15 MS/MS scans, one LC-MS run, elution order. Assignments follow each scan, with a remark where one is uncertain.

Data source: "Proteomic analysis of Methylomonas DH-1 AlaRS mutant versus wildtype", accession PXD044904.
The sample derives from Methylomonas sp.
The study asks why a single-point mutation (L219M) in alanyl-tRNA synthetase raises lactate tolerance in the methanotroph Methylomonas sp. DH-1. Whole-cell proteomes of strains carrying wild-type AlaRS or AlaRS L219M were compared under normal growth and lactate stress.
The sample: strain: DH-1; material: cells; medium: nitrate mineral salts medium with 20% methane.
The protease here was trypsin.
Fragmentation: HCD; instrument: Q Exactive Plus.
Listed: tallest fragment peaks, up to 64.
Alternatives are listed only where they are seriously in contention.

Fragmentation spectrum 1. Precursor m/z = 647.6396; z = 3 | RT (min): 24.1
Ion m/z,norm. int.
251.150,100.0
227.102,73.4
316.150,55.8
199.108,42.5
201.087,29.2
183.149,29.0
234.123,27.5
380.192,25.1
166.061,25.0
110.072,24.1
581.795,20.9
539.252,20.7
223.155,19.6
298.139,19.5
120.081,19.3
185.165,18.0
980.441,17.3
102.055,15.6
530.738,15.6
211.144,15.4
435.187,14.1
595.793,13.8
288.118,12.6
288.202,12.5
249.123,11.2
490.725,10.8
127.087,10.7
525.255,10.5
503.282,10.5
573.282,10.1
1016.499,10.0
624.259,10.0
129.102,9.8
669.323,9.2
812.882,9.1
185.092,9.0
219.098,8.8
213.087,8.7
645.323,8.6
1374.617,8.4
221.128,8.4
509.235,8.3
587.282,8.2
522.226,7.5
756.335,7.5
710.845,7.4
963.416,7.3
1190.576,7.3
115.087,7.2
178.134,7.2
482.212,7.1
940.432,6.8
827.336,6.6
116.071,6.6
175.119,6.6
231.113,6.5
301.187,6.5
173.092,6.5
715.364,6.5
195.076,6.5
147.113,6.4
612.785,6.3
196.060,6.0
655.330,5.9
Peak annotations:
- 219.10: y2+
- 316.15: y3+
- 251.15: b2+
- 380.19: b3+
- 509.24: b4+
- 624.26: b5+
- 980.44: b8+
- 490.73: b8++
- 539.25: b9++
- 1190.58: b10+
- 595.79: b10++
- 669.32: b11++
- 812.88: b14++
- 201.09: y2-H2O+
- 298.14: y3-H2O+
- 963.42: b8-NH3+
- 482.21: b8-NH3++
- 530.74: b9-NH3++
- 587.28: b10-NH3++
- 710.85: b12-H2O++
- 223.16: a2+
- 173.09: internal TA
- 183.15: internal PI-CO
- 185.09: internal DP-CO
- 199.11: internal PE-CO
- 211.14: internal PI
- 213.09: internal DP
- 221.13: internal FT-CO
- 227.10: internal PE
- 231.11: internal FT-H2O
- 249.12: internal FT
- 288.12: internal TAD
- 435.19: internal FTAD
- 645.32: internal PIFTAD
- 102.06: imm(E)
- 110.07: imm(H)
- 120.08: imm(F)
Sequence: LHEEDKNNPIFTADPEA via the M+1 peak [very high]
Modifications: none
Bonds covered: 10 of 16

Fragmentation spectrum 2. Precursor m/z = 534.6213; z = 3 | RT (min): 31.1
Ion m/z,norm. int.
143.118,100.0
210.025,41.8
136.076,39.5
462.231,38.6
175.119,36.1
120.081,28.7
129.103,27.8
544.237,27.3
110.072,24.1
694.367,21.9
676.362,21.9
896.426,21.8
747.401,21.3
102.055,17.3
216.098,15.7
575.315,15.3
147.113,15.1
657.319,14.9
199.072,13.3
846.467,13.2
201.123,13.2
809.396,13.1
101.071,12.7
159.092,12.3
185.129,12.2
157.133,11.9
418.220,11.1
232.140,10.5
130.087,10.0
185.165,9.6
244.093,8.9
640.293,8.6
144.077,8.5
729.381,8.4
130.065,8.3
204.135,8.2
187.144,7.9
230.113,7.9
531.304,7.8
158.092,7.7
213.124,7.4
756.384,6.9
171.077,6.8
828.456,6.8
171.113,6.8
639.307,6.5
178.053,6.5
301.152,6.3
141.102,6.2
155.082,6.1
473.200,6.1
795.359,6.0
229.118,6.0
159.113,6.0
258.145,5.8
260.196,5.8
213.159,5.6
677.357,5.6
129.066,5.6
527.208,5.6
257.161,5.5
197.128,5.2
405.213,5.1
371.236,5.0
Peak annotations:
- 175.12: y1+
- 405.21: y3+
- 462.23: y4+
- 575.32: y5+
- 676.36: y6+
- 747.40: y7+
- 846.47: y8+
- 244.09: b2+
- 473.20: b4+
- 544.24: b5+
- 657.32: b6+
- 756.38: b7+
- 158.09: y1-NH3+
- 828.46: y8-H2O+
- 527.21: b5-NH3+
- 639.31: b6-H2O+
- 640.29: b6-NH3+
- 216.10: a2+
- 301.15: internal TQA
- 101.07: imm(Q)
- 102.06: imm(E)
Sequence: [Carbamidomethyl]-GETQALVVATLGTER [low]; GE[Carbamidomethyl]TQALVVATLGTER [very low]
Localization is not certain.

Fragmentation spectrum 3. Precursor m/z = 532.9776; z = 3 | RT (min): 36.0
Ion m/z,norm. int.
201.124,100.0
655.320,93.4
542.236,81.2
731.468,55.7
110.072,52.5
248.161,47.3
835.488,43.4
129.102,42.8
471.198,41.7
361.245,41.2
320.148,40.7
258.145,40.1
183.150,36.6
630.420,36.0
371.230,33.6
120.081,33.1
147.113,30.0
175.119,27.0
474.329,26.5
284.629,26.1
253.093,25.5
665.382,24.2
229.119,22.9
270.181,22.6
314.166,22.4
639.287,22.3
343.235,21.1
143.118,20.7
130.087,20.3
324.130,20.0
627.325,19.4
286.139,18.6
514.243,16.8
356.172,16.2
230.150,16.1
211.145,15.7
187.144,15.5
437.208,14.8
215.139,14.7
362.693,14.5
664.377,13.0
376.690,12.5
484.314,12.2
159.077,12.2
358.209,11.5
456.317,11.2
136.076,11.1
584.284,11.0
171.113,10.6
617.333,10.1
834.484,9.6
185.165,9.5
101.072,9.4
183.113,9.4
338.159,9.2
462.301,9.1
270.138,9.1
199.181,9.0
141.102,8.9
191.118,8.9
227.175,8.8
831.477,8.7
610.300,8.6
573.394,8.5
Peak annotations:
- 147.11: y1+
- 248.16: y2+
- 361.25: y3+
- 474.33: y4+
- 573.39: y5+
- 630.42: y6+
- 731.47: y7+
- 356.17: b3+
- 471.20: b4+
- 542.24: b5+
- 655.32: b6+
- 376.69: b7++
- 129.10: y1-H2O+
- 130.09: y1-NH3+
- 230.15: y2-H2O+
- 343.24: y3-H2O+
- 456.32: y4-H2O+
- 462.30: y9-H2O++
- 338.16: b3-H2O+
- 191.12: a2+
- 514.24: a5+
- 627.33: a6+
- 159.08: internal TG
- 183.15: internal LP-CO
- 187.14: internal LT-CO
- 199.18: internal IL-CO
- 211.15: internal LP
- 215.14: internal LT
- 227.18: internal IL
- 253.09: internal HD
- 258.15: internal TGV
- 270.18: internal GVI
- 324.13: internal HDA
- 371.23: internal LTGV
- 110.07: imm(H)
- 120.08: imm(F)
Sequence: AFHDALPLTGVILTK via the M+1 peak [very high]
Modifications: none
Bonds covered: 12 of 14

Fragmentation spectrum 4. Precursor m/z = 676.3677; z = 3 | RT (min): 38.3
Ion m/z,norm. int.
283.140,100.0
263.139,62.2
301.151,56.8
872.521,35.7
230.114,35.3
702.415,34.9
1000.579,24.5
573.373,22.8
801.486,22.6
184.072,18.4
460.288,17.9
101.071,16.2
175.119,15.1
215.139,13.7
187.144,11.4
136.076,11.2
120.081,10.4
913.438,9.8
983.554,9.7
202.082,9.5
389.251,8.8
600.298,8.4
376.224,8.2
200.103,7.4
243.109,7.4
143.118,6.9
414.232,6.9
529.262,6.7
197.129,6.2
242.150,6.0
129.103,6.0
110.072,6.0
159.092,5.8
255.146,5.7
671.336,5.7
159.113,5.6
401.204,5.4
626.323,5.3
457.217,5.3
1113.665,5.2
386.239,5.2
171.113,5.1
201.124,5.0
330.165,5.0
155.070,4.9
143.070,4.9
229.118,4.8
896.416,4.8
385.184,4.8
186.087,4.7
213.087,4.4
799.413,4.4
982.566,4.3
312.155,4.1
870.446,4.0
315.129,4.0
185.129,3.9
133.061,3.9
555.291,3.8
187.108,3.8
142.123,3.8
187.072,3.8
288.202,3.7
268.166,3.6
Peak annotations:
- 175.12: y1+
- 288.20: y2+
- 389.25: y3+
- 460.29: y4+
- 573.37: y5+
- 702.42: y6+
- 801.49: y7+
- 872.52: y8+
- 1000.58: y9+
- 1113.67: y10+
- 215.14: b2+
- 330.17: b3+
- 401.20: b4+
- 529.26: b5+
- 600.30: b6+
- 671.34: b7+
- 913.44: b9+
- 982.57: y9-H2O+
- 983.55: y9-NH3+
- 197.13: b2-H2O+
- 312.16: b3-H2O+
- 896.42: b9-NH3+
- 187.14: a2+
- 315.13: internal DAQ
- 385.18: internal QAAN
- 101.07: imm(Q)
Sequence: LTDAQAANQLQAVELATLR via the M+1 peak [very high]
Modifications: none
Bonds covered: 16 of 18

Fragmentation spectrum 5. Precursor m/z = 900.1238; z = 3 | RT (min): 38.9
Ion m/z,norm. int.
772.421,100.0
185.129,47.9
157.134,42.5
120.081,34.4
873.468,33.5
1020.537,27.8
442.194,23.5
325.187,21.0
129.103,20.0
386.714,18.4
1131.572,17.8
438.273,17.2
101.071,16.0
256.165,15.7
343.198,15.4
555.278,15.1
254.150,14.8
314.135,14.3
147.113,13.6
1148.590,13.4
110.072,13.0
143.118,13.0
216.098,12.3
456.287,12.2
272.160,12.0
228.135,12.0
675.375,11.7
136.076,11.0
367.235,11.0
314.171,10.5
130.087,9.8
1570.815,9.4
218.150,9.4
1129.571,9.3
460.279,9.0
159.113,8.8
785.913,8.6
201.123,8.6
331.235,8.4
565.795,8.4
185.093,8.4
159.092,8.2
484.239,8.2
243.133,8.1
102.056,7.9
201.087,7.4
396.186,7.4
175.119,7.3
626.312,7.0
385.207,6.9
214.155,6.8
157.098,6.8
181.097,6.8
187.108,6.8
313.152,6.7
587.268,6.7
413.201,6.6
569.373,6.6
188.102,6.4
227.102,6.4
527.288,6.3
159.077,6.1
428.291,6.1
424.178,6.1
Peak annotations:
- 147.11: y1+
- 218.15: y2+
- 331.24: y3+
- 460.28: y4+
- 675.38: y7+
- 772.42: y8+
- 386.71: y8++
- 873.47: y9+
- 1020.54: y10+
- 1148.59: y11+
- 185.13: b2+
- 256.17: b3+
- 343.20: b4+
- 456.29: b5+
- 1129.57: b11+
- 129.10: y1-H2O+
- 130.09: y1-NH3+
- 201.12: y2-NH3+
- 1131.57: y11-NH3+
- 565.80: y11-H2O++
- 325.19: b4-H2O+
- 438.27: b5-H2O+
- 157.13: a2+
- 159.08: internal AS
- 159.11: internal SV-CO
- 187.11: internal SV
- 201.09: internal AE
- 216.10: internal GSA
- 228.14: internal VQ
- 243.13: internal EL
- 254.15: internal IAS-H2O
- 272.16: internal IAS
- 313.15: internal PGSA
- 314.17: internal AEL
- 385.21: internal AELA
- 442.19: internal PGSAE
- 555.28: internal PGSAEL
- 101.07: imm(Q)
- 102.06: imm(E)
- 120.08: imm(F)
Sequence: AIASLLSDDKDFSSVQFTPGSAELAK via the M+1 peak [very high]
Modifications: none
Bonds covered: 14 of 25

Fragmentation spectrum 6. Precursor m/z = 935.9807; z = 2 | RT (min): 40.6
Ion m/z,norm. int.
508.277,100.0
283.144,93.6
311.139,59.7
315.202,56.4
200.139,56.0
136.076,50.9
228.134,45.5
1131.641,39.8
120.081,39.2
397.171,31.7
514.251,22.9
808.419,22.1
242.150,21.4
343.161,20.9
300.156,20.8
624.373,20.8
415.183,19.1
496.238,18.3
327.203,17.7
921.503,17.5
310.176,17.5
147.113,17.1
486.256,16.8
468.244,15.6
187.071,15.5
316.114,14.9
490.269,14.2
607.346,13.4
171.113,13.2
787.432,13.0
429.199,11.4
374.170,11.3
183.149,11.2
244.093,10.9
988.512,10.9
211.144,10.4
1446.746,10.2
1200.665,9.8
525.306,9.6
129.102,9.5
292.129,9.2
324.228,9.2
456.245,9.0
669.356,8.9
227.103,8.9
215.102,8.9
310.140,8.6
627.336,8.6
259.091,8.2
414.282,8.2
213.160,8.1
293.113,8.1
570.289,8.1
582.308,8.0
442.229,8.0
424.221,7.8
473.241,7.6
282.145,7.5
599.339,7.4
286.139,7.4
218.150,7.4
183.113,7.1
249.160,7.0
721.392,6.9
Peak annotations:
- 147.11: y1+
- 310.18: y2+
- 508.28: y4+
- 607.35: y5+
- 721.39: y6+
- 808.42: y7+
- 921.50: y8+
- 1131.64: y10+
- 1446.75: y13+
- 311.14: b2+
- 424.22: b3+
- 129.10: y1-H2O+
- 490.27: y4-H2O+
- 283.14: a2+
- 171.11: internal LG
- 183.15: internal PI-CO
- 187.07: internal GE
- 211.14: internal PI
- 227.10: internal EP
- 259.09: internal EE
- 282.15: internal LGE-H2O
- 300.16: internal LGE
- 316.11: internal GEE
- 324.23: internal PIL
- 429.20: internal LGEE
- 525.31: internal PILSN
- 624.37: internal PILSNV
- 120.08: imm(F)
- 136.08: imm(Y)
Sequence: FYLGEEPILSNVPTYK via the M+1 peak [high]
Modifications: none
Bonds covered: 10 of 15

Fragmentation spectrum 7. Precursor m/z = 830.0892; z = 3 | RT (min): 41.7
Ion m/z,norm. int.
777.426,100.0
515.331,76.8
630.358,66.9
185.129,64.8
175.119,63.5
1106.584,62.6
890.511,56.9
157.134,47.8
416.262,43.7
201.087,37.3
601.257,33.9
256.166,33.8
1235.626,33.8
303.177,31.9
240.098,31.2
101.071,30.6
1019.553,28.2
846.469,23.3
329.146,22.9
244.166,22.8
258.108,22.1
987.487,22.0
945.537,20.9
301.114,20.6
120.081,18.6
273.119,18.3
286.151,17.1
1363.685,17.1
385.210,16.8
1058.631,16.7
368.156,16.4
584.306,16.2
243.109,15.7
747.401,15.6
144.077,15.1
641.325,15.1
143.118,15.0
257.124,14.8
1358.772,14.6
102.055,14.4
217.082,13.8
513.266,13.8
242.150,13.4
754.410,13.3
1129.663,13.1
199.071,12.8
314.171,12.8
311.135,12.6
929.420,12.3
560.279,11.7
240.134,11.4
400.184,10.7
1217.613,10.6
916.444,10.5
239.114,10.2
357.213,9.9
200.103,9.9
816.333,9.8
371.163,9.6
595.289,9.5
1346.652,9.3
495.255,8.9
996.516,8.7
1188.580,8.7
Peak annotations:
- 175.12: y1+
- 303.18: y2+
- 416.26: y3+
- 515.33: y4+
- 630.36: y5+
- 777.43: y6+
- 890.51: y7+
- 1019.55: y8+
- 1106.58: y9+
- 1235.63: y10+
- 1363.69: y11+
- 185.13: b2+
- 256.17: b3+
- 385.21: b4+
- 513.27: b5+
- 584.31: b6+
- 641.33: b7+
- 754.41: b8+
- 996.52: b10+
- 286.15: y2-NH3+
- 1217.61: y10-H2O+
- 1346.65: y11-NH3+
- 495.26: b5-H2O+
- 157.13: a2+
- 357.21: a4+
- 199.07: internal ES-H2O
- 200.10: internal QA
- 201.09: internal AE
- 217.08: internal ES
- 240.10: internal EQ-H2O
- 242.15: internal LQ
- 243.11: internal NQ
- 257.12: internal QQ
- 258.11: internal EQ
- 311.14: internal AEQ-H2O
- 314.17: internal LAE
- 329.15: internal AEQ
- 400.18: internal AEQA
- 101.07: imm(Q)
- 102.06: imm(E)
- 120.08: imm(F)
Sequence: ALAEQAGLNQQQESELFDVLQR via the M+1 peak [very high]
Modifications: none
Bonds covered: 19 of 21

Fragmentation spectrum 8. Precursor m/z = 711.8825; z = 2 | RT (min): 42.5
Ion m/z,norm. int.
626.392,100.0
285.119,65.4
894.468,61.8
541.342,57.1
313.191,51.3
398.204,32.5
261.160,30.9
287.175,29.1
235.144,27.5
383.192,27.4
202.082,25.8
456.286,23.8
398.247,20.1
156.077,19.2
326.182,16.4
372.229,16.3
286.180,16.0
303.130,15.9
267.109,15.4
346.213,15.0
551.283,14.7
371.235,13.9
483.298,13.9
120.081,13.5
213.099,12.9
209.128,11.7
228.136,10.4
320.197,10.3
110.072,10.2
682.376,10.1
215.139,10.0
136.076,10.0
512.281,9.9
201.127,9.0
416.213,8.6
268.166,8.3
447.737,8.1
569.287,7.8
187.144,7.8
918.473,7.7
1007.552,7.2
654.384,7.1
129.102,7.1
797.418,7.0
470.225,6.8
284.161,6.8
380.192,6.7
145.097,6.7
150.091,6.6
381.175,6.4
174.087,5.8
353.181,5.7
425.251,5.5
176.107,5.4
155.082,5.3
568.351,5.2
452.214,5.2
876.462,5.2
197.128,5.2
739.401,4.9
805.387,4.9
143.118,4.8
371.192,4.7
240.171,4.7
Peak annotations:
- 156.08: y1+
- 213.10: y2+
- 326.18: y3+
- 425.25: y4+
- 512.28: y5+
- 797.42: y8+
- 894.47: y9+
- 447.74: y9++
- 1007.55: y10+
- 202.08: b2+
- 303.13: b3+
- 416.21: b4+
- 876.46: y9-H2O+
- 285.12: b3-H2O+
- 398.20: b4-H2O+
- 174.09: a2+
- 268.17: internal LPG
- 383.19: internal PGID
- 470.23: internal PGIDS
- 110.07: imm(H)
Sequence: NSTLLPGIDSVLGH [very high]
Modifications: none
Bonds covered: 10 of 13

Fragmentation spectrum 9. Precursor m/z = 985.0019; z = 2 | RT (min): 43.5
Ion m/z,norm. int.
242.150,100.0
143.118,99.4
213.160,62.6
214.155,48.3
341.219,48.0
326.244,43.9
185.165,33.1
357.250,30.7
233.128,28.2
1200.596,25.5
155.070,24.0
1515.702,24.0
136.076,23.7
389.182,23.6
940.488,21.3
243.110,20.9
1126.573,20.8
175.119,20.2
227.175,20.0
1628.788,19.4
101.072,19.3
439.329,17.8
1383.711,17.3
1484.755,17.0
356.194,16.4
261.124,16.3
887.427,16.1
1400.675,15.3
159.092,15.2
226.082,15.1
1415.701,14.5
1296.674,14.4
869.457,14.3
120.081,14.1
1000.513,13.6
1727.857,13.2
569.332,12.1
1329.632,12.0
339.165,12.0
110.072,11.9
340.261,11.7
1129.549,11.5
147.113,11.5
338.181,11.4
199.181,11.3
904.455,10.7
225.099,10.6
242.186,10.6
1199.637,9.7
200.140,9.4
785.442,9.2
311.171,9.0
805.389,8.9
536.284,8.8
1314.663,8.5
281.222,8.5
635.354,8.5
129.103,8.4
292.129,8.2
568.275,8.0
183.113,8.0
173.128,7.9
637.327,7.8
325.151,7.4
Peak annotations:
- 175.12: y1+
- 338.18: y2+
- 637.33: y5+
- 887.43: y7+
- 1000.51: y8+
- 1129.55: y9+
- 1200.60: y10+
- 1329.63: y11+
- 1400.68: y12+
- 1515.70: y13+
- 1628.79: y14+
- 1727.86: y15+
- 242.15: b2+
- 341.22: b3+
- 569.33: b5+
- 1314.66: b12-H2O+
- 143.12: a1+
- 214.16: a2+
- 185.17: internal VI-CO
- 213.16: internal VI
- 136.08: imm(Y)
Sequence: [Carbamidomethyl]-IAVIDAEAELSYGELYR [moderate]

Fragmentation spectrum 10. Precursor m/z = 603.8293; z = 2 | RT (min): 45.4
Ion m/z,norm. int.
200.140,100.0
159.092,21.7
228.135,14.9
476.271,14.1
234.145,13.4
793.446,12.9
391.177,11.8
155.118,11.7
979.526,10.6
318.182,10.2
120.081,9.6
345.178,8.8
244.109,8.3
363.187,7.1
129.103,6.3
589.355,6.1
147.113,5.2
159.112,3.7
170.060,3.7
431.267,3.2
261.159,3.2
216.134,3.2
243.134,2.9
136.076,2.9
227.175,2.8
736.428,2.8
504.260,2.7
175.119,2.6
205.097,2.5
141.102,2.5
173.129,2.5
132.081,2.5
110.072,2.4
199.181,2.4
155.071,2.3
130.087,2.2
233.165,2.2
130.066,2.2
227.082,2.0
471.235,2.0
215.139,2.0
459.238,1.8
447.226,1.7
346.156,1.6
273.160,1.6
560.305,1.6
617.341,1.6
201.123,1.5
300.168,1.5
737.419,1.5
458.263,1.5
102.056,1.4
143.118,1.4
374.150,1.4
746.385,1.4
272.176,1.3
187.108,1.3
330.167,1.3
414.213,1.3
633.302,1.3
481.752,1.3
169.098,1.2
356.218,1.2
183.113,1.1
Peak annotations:
- 147.11: y1+
- 234.15: y2+
- 363.19: y3+
- 476.27: y4+
- 589.36: y5+
- 736.43: y6+
- 793.45: y7+
- 979.53: y8+
- 228.14: b2+
- 414.21: b3+
- 471.24: b4+
- 129.10: y1-H2O+
- 130.09: y1-NH3+
- 216.13: y2-H2O+
- 345.18: y3-H2O+
- 458.26: y4-H2O+
- 481.75: y8-NH3++
- 200.14: a2+
- 199.18: internal IL-CO
- 205.10: internal GF
- 215.14: internal LE-CO
- 227.18: internal IL
- 233.17: internal FI-CO
- 243.13: internal LE
- 244.11: internal WG
- 261.16: internal FI
- 318.18: internal GFI
- 330.17: internal LES
- 356.22: internal ILE
- 391.18: internal WGF
- 431.27: internal GFIL
- 504.26: internal LWGF
- 102.06: imm(E)
- 120.08: imm(F)
- 159.09: imm(W)
Sequence: [Carbamidomethyl]-GLWGFILESK [moderate]

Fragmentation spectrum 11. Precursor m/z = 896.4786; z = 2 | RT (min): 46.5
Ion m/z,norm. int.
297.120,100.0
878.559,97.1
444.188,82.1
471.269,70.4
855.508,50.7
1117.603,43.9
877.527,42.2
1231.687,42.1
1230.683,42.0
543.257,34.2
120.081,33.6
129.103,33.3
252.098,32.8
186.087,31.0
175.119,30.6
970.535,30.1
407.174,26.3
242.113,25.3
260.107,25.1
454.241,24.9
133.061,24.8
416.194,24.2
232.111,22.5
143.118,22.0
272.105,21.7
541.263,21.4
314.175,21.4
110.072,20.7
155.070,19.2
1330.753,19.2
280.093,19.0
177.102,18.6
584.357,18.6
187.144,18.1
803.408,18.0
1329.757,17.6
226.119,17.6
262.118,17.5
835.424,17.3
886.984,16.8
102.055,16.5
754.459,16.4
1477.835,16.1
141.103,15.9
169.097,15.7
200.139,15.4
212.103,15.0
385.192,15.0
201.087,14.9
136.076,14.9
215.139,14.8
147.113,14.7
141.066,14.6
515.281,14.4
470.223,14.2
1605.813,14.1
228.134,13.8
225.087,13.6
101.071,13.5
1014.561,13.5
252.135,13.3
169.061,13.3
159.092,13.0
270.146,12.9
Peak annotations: -
Sequence: unassigned

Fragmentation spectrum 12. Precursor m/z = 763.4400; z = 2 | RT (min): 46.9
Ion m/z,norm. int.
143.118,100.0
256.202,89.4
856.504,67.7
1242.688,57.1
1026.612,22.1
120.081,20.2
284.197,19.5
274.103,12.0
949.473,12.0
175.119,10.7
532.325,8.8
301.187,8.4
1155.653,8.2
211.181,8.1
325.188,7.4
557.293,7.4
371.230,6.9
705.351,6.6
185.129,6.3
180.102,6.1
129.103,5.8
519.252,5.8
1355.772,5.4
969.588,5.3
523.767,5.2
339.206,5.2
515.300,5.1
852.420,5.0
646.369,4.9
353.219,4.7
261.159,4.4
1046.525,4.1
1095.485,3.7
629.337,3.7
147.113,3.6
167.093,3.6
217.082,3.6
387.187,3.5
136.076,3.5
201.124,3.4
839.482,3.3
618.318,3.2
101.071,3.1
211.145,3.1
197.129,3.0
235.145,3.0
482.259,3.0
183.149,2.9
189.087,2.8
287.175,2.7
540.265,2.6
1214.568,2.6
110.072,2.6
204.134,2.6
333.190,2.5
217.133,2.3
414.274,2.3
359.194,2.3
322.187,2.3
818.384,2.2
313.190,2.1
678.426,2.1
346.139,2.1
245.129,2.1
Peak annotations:
- 175.12: y1+
- 322.19: y2+
- 532.33: y4+
- 646.37: y5+
- 856.50: y7+
- 969.59: y8+
- 1026.61: y9+
- 1155.65: y10+
- 1242.69: y11+
- 1355.77: y12+
- 284.20: b2+
- 371.23: b3+
- 557.29: b5+
- 515.30: y4-NH3+
- 629.34: y5-NH3+
- 839.48: y7-NH3+
- 353.22: b3-H2O+
- 482.26: b4-H2O+
- 143.12: a1+
- 256.20: a2+
- 183.15: internal LP-CO
- 189.09: internal SE-CO
- 201.12: internal IS
- 211.15: internal LP
- 217.08: internal SE
- 261.16: internal LF
- 274.10: internal SEG
- 325.19: internal PIN
- 387.19: internal ISEG
- 120.08: imm(F)
Sequence: [Carbamidomethyl]-LISEGLPINPLFR [high]
Modifications: carbamidomethylation on the N-terminus
Bonds covered: 10 of 12

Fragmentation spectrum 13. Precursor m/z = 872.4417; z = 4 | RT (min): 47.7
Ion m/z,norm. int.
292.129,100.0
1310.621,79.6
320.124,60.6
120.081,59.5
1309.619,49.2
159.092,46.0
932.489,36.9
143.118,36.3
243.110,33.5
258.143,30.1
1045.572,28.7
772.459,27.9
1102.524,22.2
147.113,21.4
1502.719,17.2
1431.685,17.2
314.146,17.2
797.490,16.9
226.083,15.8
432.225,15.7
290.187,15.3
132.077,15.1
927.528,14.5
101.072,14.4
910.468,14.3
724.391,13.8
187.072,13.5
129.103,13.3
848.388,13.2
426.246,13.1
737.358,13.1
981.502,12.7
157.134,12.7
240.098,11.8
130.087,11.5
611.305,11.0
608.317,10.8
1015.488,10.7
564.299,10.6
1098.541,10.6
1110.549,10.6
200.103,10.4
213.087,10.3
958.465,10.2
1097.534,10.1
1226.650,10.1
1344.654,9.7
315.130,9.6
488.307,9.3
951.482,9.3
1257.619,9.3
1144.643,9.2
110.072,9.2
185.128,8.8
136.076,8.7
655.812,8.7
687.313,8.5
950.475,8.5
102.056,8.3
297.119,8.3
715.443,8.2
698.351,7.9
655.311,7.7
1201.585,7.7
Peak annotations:
- 147.11: y1+
- 488.31: y4+
- 715.44: y7+
- 772.46: y8+
- 932.49: y9+
- 1045.57: y10+
- 1144.64: y11+
- 258.14: b3+
- 848.39: b15++
- 129.10: y1-H2O+
- 130.09: y1-NH3+
- 297.12: internal GEQ-H2O
- 315.13: internal GEQ
- 101.07: imm(Q)
- 102.06: imm(E)
- 120.08: imm(F)
Sequence: SGIIETTFRDETETDLFGEQAVLC[Carbamidomethyl]GGAVELVK via the M+2 peak [high]
Modifications: carbamidomethylation on C24
Bonds covered: 9 of 31

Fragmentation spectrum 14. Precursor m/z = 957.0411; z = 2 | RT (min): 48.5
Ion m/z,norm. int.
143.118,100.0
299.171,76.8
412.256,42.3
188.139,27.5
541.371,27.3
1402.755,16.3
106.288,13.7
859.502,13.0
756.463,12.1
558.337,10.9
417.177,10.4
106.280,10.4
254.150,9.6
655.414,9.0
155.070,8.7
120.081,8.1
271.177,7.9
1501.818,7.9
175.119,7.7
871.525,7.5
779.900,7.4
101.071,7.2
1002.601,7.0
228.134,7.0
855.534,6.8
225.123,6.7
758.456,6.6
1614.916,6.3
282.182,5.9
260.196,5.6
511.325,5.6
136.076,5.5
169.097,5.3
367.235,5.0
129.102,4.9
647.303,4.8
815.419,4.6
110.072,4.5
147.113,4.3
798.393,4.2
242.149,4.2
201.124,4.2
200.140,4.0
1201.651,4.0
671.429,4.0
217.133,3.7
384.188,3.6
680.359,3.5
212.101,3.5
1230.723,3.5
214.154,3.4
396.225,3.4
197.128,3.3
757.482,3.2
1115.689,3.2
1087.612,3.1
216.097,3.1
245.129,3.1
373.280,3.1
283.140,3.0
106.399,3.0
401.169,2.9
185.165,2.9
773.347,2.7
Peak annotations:
- 147.11: y1+
- 260.20: y2+
- 373.28: y3+
- 541.37: y5+
- 655.41: y6+
- 756.46: y7+
- 855.53: y8+
- 1002.60: y9+
- 1115.69: y10+
- 558.34: y10++
- 1230.72: y11+
- 1402.76: y13+
- 1501.82: y14+
- 1614.92: y15+
- 299.17: b2+
- 412.26: b3+
- 511.33: b4+
- 798.39: b7+
- 129.10: y1-H2O+
- 143.12: a1+
- 271.18: a2+
- 169.10: internal PA
- 201.12: internal VT
- 212.10: internal NP
- 214.15: internal QL-CO
- 216.10: internal TN
- 242.15: internal QL
- 282.18: internal PAI
- 283.14: internal NPA
- 384.19: internal TNPA
- 396.23: internal NPAI
- 401.17: internal GDDL
- 101.07: imm(Q)
- 120.08: imm(F)
Sequence: [Carbamidomethyl]-IQLVGDDLFVTNPAILK [moderate]

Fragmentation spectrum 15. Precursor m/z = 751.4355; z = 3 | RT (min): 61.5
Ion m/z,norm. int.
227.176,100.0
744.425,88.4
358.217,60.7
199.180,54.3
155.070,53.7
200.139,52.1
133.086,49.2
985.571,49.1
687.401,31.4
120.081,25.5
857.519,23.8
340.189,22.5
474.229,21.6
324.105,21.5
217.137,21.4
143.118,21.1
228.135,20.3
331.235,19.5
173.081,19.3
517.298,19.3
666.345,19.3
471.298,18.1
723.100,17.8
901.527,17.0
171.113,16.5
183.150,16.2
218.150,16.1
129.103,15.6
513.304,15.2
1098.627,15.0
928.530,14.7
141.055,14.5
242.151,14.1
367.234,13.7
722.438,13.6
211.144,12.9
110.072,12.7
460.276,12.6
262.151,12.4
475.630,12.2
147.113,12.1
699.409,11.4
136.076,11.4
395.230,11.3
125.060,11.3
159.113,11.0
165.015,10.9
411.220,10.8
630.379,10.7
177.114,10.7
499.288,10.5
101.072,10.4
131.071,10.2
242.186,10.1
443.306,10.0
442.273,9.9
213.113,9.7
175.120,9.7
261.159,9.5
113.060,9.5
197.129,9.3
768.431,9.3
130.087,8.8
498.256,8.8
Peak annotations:
- 147.11: y1+
- 218.15: y2+
- 331.24: y3+
- 460.28: y4+
- 517.30: y5+
- 630.38: y6+
- 687.40: y7+
- 744.43: y8+
- 857.52: y9+
- 985.57: y11+
- 227.18: b2+
- 358.22: b3+
- 471.30: b4+
- 129.10: y1-H2O+
- 130.09: y1-NH3+
- 200.14: y2-H2O+
- 442.27: y4-H2O+
- 499.29: y5-H2O+
- 199.18: a2+
- 443.31: a4+
- 143.12: internal IG-CO
- 171.11: internal IG
- 183.15: internal IP-CO
- 211.14: internal IP
- 228.14: internal LGG
- 242.15: internal IGA
- 340.19: internal PLE
- 498.26: internal PLEAS
Sequence: LIMIPLEASSVIGALGGIGELAK [moderate]; LILMPLEASSVIGALGGIGELAK [very low]
More than one sequence is compatible with the scan.